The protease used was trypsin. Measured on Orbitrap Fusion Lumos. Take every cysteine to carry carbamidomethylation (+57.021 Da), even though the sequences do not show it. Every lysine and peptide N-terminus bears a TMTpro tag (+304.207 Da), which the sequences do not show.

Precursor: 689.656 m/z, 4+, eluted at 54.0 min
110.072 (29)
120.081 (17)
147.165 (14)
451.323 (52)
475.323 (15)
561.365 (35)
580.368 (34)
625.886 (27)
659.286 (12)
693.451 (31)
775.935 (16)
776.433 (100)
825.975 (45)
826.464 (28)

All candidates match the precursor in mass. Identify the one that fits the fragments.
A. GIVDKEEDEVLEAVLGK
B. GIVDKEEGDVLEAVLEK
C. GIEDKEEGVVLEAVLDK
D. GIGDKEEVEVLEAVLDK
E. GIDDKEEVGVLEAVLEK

(B)
How many b and y ions match? 4 for A, 8 for B, 2 for C, 2 for D and 6 for E.

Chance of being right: 99%
Labelled peaks: y1 = 451.323, b2 = 475.323, b5 2+ = 561.365, y2 = 580.368, b6 2+ = 625.886, y3 = 693.451, b9 2+ = 776.433, b10 2+ = 825.975